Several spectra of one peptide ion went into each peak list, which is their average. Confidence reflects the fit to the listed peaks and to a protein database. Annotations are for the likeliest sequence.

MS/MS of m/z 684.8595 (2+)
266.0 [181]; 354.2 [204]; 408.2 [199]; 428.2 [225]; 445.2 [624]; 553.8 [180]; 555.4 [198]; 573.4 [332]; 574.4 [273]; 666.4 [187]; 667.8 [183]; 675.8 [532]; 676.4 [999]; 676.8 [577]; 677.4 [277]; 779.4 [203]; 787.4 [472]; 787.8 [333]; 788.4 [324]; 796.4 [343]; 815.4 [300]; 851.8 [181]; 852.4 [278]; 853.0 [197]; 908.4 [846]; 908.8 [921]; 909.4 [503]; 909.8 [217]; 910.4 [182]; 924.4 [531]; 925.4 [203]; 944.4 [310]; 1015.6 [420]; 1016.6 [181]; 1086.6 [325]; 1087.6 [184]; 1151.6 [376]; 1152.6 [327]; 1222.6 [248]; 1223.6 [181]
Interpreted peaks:
  445.2 y4
  573.4 y5 +Q
  815.4 y7 +EL
  944.4 y8 +E
  1015.6 y9 +A
  1086.6 y10 +A
  354.2 b4
  796.4 b8
  924.4 b9 +Q
  1151.6 b11 +NL
  1222.6 b12 +A
  428.2 y4-NH3
  555.4 y5-H2O
  266.0 b3-NH3
  666.4 b7-NH3
  779.4 b8-NH3
  408.2 b5-NH3 or y7^2
  675.8 p-H2O^2
  676.8 p-NH3^2
  925.4 b9+i
  1016.6 y9+i
  1087.6 y10+i
  1152.6 b11+i
  1223.6 b12+i
Interpretation: NPAAAEELQNLAK, probability 99%
Chemical formula: C58H97N17O21 | Theoretical neutral mass: 1367.7045 Da | Explained intensity: 54% | Backbone bonds with an ion: 8 of 12

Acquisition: The sample was sourced from Danio rerio. Spectra were acquired by CID fragmentation. The fragment scans are low resolution (about ±0.5 m/z).